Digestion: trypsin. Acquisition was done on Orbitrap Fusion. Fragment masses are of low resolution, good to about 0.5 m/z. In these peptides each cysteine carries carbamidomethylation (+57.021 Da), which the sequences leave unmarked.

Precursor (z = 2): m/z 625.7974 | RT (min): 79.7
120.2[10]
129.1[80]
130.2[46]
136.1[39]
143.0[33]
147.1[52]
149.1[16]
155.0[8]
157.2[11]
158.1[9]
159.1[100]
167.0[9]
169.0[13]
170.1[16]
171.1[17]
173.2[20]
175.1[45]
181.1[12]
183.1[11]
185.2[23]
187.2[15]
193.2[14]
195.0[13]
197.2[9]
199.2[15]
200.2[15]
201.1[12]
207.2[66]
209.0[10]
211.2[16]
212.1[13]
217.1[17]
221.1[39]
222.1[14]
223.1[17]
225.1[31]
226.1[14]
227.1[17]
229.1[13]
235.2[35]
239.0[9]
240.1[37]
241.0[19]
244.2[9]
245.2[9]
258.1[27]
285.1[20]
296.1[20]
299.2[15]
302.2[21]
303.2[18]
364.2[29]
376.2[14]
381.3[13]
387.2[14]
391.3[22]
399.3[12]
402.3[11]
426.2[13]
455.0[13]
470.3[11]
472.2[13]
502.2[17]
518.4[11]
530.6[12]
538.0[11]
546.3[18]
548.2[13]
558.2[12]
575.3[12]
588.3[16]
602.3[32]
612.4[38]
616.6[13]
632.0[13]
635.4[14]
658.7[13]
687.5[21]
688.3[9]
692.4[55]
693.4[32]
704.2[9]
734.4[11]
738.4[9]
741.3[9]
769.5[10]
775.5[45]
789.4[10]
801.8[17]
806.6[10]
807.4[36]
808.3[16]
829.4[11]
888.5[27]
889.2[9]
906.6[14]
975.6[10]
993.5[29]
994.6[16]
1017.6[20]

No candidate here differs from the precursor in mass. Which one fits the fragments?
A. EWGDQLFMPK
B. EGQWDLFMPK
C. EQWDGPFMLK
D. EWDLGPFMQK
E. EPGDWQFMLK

Answer C: EQWDGPFMLK. The b and y ions that match come to 4 for A, 5 for B, 9 for C, 1 for D and 5 for E.

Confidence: 99%
Fragment matches:
| m/z | ion |
|---|---|
| 120.2 | immonium F |
| 129.1 | y1-H2O |
| 147.1 | y1 |
| 159.1 | immonium W |
| 240.1 | b2-H2O |
| 258.1 | b2 |
| 391.3 | y3 |
| 426.2 | b3-H2O |
| 635.4 | y5 |
| 692.4 | y6 |
| 693.4 | y6 M+1 |
| 807.4 | y7 |
| 808.3 | y7 M+1 |
| 993.5 | y8 |
| 994.6 | y8 M+1 |